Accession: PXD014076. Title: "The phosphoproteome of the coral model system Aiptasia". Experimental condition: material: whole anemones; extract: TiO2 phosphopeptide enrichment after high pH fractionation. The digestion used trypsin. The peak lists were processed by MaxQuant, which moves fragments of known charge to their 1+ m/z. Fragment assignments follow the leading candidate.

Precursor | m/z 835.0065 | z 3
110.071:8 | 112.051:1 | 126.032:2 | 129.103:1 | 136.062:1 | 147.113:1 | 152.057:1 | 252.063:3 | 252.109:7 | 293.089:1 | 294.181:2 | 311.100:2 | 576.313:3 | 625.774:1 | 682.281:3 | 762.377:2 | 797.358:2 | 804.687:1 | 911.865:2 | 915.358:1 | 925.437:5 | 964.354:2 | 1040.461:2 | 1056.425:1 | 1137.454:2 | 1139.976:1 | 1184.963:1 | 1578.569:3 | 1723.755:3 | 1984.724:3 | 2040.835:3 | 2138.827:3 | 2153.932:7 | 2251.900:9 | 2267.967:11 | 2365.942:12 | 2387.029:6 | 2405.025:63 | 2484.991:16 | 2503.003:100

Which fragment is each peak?
147.113: y1 +K; 294.181: y2 +F; 576.313: y5 +GPQ; 762.377: y7 +GE; 925.437: y8 +Y; 1040.461: y9 +D; 2138.827: y18; 2251.900: y19 +L; 2365.942: y20 +N; 252.109: b2 +HN; 682.281: b6; 1578.569: b13; 964.354: b16++ +YGE; 1984.724: b17 +G; 129.103: y1-H2O; 1723.755: y15-H3PO4; 2040.835: y18-H3PO4; 2153.932: y19-H3PO4; 2267.967: y20-H3PO4; 1137.454: b10-H3PO4; 625.774: b11-H3PO4++; 915.358: b16-H3PO4++; 1056.425: b19-H3PO4++; 2503.003: parent; 110.071: imm H

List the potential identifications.
HNLSDDDRDS(+79.97)LDDYGEGPQFK (confidence 95%)